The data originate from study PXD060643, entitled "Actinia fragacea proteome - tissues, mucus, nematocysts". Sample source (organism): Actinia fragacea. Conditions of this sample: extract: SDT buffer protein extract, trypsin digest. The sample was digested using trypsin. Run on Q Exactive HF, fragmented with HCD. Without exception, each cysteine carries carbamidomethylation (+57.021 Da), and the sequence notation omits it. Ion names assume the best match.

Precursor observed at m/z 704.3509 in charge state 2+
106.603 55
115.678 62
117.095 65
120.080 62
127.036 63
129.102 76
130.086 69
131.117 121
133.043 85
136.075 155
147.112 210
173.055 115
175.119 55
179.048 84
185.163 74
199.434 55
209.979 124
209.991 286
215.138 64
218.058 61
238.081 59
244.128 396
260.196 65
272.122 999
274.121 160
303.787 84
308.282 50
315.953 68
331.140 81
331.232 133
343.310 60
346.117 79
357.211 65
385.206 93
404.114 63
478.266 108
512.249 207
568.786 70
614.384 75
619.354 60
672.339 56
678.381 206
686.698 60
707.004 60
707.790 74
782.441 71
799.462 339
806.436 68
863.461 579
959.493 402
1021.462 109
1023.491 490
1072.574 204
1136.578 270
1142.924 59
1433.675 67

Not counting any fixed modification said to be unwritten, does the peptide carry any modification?
Reportable modification: yes; oxidation on M10.

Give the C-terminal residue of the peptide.
K = lysine.

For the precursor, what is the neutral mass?
It comes to 1406.687 Da, via (m/z − 1.00728) × 2.

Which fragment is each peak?
272.122 b3 | 863.461 y8 | 1023.491 y9 | 959.493 y9-CH4SO | 244.128 a3 | 799.462 y8-CH4SO | 1136.578 y10 | 147.112 y1 | 512.249 y9^2 | 678.381 y6 | 1072.574 y10-CH4SO | 274.121 int(LC) | 331.232 y3 | 173.055 b2 | 478.266 y4 | 385.206 b4 | 133.043 C(cam) immonium | 331.140 int(LCG) | 346.117 int(CGQ) | 129.102 y1-H2O | 614.384 y6-CH4SO | 568.786 y10^2 | 130.086 y1-NH3 | 806.436 y7 | 260.196 y2 | 357.211 a4 | 218.058 int(CG)

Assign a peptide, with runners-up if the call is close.
DGVLCGQSLM[Oxidation]ALK (confidence 99%)

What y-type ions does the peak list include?
y1, y2, y3, y4, y6, y7, y8, y9 and y10.

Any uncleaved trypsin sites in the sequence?
There are none.